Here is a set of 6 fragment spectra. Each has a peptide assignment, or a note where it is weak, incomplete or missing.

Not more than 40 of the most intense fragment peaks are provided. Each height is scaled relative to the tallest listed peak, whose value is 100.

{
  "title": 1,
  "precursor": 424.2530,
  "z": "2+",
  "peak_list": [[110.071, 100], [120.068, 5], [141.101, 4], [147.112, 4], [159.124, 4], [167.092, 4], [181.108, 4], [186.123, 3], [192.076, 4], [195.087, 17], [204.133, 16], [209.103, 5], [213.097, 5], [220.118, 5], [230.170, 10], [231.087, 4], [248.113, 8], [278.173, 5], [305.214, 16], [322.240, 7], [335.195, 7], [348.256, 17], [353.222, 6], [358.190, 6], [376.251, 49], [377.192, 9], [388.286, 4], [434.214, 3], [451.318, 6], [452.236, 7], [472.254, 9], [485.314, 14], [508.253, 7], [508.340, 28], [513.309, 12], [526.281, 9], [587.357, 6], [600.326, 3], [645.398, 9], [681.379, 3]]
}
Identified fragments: no assignments
Candidate: no confident match

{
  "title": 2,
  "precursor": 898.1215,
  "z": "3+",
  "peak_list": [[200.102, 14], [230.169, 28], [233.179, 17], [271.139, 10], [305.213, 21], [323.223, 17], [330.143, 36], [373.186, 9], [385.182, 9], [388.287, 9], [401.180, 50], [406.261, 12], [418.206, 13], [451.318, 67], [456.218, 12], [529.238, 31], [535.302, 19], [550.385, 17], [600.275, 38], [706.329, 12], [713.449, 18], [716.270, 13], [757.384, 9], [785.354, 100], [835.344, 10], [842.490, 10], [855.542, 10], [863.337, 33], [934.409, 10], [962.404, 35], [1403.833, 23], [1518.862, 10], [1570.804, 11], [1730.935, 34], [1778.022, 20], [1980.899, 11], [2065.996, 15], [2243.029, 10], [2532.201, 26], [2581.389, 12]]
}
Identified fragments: no assignments
Candidate: unknown

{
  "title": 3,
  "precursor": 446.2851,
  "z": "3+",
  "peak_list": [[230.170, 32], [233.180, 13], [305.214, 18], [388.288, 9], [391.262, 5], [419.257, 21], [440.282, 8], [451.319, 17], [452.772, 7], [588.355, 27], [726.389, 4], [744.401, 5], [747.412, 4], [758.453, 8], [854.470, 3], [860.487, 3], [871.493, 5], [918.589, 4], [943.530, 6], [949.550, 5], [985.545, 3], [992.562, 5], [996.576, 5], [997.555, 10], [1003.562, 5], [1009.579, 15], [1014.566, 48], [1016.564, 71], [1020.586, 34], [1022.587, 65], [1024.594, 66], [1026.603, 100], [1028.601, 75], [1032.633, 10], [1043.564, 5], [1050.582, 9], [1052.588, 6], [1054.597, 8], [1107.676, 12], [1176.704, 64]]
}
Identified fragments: no assignments
Candidate: no peptide assigned

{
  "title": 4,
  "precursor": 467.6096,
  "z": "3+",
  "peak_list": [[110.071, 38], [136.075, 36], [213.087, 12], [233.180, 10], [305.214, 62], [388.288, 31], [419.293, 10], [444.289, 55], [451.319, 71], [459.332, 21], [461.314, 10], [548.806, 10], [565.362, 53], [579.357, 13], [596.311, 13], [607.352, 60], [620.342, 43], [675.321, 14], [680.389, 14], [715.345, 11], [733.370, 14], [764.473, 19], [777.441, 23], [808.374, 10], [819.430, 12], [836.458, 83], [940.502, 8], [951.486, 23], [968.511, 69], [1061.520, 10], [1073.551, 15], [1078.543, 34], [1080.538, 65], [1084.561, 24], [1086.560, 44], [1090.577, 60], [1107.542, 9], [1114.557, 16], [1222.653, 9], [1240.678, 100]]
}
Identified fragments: 451.319 y1 +K(tmtpro), 565.362 y2 +N, 940.502 y6, 461.314 b1 +(tmtpro)-R, 836.458 b5, 819.430 b5-NH3, 305.214 whole tag
Candidate: (tmtpro)-RSSSNNK(tmtpro)
Probability correct: 0.40

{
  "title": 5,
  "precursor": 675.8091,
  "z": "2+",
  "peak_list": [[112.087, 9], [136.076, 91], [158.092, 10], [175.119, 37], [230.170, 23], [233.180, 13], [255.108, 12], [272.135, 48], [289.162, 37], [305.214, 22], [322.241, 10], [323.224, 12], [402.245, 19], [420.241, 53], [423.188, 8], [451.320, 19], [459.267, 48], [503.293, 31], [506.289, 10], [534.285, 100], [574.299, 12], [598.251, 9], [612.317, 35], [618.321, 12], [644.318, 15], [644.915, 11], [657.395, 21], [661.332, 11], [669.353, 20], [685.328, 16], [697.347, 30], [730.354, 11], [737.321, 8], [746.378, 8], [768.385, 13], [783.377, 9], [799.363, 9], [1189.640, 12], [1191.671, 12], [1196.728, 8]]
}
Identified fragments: no assignments
Candidate: no reliable match

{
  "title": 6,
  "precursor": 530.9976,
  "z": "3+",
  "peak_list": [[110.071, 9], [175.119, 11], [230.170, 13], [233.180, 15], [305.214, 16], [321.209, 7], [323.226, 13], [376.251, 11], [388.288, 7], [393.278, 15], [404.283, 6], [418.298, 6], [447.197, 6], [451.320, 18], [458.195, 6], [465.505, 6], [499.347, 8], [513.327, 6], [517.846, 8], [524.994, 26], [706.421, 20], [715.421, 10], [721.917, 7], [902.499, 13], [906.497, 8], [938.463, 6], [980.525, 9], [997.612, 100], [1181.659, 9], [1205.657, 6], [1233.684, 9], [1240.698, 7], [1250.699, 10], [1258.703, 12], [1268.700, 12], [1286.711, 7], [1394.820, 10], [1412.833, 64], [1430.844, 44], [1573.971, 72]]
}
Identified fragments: no assignments
Candidate: no peptide assigned

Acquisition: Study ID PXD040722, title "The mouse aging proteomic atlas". This one is from Mus musculus. Enzyme used for proteolysis: trypsin. MS/MS acquired on Orbitrap Fusion Lumos.